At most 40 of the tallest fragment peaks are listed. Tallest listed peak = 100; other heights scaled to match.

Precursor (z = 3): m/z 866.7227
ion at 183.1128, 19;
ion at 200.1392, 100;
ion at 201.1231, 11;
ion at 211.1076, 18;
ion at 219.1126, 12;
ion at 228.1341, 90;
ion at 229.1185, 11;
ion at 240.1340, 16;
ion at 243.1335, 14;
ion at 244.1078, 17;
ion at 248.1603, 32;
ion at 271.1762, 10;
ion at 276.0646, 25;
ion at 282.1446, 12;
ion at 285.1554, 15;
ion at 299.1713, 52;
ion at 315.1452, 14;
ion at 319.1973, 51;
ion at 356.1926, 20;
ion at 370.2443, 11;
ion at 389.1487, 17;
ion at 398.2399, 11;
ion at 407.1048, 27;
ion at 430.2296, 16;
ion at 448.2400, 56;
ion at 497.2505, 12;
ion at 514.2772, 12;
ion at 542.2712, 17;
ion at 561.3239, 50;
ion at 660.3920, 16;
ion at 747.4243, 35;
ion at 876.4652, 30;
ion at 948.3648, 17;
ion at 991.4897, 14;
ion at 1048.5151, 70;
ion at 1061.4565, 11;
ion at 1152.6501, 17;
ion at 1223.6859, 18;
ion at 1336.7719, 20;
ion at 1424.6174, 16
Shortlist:
  NLAGWMC[Carbamidomethyl]DILDNM[Oxidation]GDESVIEATK | very high
Modified residues: carbamidomethylation on C7 and oxidation on M13
Elemental formula: C108H172N28O40S3
Matched intensity: 85%
Bond coverage: 16 of 22
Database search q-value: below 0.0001
Organism: Aliivibrio salmonicida
Precursor neutral mass: 2597.146 Da
Stretches of unproven order: N1-L2, M6-D8, D11-M13, T22-K23
Fragment annotation: 200.1392 [a2+], 228.1341 [b2+], 1048.5151 [y10+], 448.2400 [y4+], 299.1713 [b3+], 319.1973 [y3+], 561.3239 [y5+], 747.4243 [y7+], 248.1603 [y2+], 876.4652 [y8+], 407.1048 [MC[Carbamidomethyl]D internal], 276.0646 [C[Carbamidomethyl]D internal], 356.1926 [b4+], 211.1076 [b2-NH3+], 948.3648 [b8+], 542.2712 [b5+], 389.1487 [C[Carbamidomethyl]DI internal], 244.1078 [GW internal], 430.2296 [y4-H2O+], 1424.6174 [y13+], 660.3920 [y6+], 991.4897 [y9+], 315.1452 [AGW internal], 243.1335 [IE internal], 514.2772 [a5+], 282.1446 [b3-NH3+], 1061.4565 [b9+], 229.1185 [DI internal], 201.1231 [DI-CO internal], 271.1762 [a3+]
Another precursor seems to contribute: LGGAVLASTETLTLLFK/2 at m/z 867.51, with 398.2399 [b5+], 1152.6501 [y10+], 1223.6859 [y11+], 1336.7719 [y12+]

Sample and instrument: This one is from Aliivibrio salmonicida LFI1238. Recorded for this sample: strain: LFI1238; medium: minimal medium with 1% beta-chitin as sole carbon source; time: mid-exponential phase. The protease here was trypsin. The measurements used Q Exactive as the mass spectrometer and HCD for fragmentation.